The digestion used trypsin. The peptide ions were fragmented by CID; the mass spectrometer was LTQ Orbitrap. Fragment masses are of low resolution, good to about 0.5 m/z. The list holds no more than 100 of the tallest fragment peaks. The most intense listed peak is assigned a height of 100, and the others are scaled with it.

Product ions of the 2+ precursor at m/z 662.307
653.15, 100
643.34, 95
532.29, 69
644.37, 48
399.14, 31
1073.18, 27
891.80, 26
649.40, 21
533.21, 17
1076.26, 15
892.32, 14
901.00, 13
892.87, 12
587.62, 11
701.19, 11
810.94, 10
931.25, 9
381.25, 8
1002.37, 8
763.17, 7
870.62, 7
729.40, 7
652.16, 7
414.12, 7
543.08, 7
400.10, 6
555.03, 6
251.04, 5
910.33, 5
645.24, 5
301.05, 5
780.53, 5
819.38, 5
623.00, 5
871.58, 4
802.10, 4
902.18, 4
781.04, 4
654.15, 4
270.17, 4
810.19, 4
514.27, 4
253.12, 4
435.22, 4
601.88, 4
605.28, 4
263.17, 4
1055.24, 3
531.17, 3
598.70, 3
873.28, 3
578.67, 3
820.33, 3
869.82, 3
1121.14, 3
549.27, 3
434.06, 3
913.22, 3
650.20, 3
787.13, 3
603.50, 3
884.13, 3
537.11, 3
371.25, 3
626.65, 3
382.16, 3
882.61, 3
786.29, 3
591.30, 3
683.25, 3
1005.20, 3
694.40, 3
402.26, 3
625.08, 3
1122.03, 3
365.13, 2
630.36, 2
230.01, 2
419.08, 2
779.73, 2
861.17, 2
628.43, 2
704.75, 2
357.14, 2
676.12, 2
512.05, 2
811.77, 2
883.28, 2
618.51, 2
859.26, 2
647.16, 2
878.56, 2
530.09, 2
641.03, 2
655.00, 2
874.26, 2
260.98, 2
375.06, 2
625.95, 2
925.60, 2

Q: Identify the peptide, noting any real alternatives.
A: TQAIESATEAATM
Estimated confidence: 0.99

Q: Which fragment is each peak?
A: 251.04 (y(2)) | 910.33 (y(9)) | 230.01 (b(2)) | 301.05 (b(3)) | 414.12 (b(4)) | 543.08 (b(5)) | 701.19 (b(7)) | 931.25 (b(9)) | 1002.37 (b(10)) | 375.06 (y(4)-H2O) | 676.12 (y(7)-H2O) | 763.17 (y(8)-H2O) | 892.32 (y(9)-H2O) | 1076.26 (y(11)-H2O) | 683.25 (b(7)-H2O) | 653.15 (precursor-H2O(2+))